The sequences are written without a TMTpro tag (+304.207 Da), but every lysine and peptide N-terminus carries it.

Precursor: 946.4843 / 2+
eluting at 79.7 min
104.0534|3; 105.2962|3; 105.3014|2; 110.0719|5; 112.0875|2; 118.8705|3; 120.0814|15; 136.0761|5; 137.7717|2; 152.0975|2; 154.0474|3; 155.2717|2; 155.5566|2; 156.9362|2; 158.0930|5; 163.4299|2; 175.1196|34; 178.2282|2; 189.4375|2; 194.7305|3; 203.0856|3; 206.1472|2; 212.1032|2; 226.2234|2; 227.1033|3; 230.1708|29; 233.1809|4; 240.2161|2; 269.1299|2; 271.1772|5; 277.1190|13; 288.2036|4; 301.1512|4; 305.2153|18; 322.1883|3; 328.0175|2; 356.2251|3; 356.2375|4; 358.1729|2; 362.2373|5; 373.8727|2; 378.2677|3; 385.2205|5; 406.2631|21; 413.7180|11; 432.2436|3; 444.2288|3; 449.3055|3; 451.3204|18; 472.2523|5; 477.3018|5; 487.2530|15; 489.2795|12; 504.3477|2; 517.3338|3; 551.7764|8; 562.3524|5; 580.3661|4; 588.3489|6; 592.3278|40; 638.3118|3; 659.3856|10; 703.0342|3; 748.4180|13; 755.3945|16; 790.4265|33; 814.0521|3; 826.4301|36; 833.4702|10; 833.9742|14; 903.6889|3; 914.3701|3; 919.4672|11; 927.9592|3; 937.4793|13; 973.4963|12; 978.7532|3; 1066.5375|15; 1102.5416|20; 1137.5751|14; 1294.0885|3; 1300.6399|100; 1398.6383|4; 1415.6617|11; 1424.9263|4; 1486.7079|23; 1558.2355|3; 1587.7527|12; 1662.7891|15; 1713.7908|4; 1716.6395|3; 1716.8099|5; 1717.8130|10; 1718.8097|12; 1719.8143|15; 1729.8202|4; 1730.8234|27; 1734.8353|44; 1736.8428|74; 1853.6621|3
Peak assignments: 175.1196 -> y1 | 288.2036 -> y2 | 489.2795 -> y4 | 588.3489 -> y5 | 659.3856 -> y6 | 790.4265 -> y7 | 919.4672 -> y8 | 1066.5375 -> y9 | 1137.5751 -> y10 | 1300.6399 -> y11 | 1415.6617 -> y12 | 1486.7079 -> y13 | 406.2631 -> b1 | 477.3018 -> b2 | 592.3278 -> b3 | 755.3945 -> b4 | 826.4301 -> b5 | 973.4963 -> b6 | 1102.5416 -> b7 | 158.0930 -> y1-NH3 | 271.1772 -> y2-NH3 | 385.2205 -> y3-NH3 | 472.2523 -> y4-NH3 | 1398.6383 -> y12-NH3 | 378.2677 -> a1 | 449.3055 -> a2 | 937.4793 -> prec-H2O^2 | 203.0856 -> internal-MA | 277.1190 -> internal-FE | 301.1512 -> internal-VSN | 104.0534 -> M immonium | 112.0875 -> R-NH3 immonium | 120.0814 -> F immonium | 136.0761 -> Y immonium | 305.2153 -> whole tag
Suggested sequence: TADYAFEMAVSNIR [confident, 99%]
Molecular formula: C77[13C]7H131N19[15N]2O26S
Matched intensity: 53%
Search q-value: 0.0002
Protein's organism: Mus musculus
Precursor neutral mass: 1890.954 Da
Order taken from the database: S11-N12

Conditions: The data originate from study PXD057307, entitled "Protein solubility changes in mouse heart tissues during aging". The biological material was derived from Mus musculus. Tissue fractions run on short SDS gels, in-gel trypsin digestion, 18-plex TMT labeling, pooled, basic pH reverse phase fractionation, nano C18 90 min gradient, Q Exactive HF data-dependent acquisition with HCD. Experimental condition: material: heart tissue; fraction: 40. The protein sample was treated with trypsin for digestion. Precursors were fragmented using HCD; instrument: Q Exactive HF.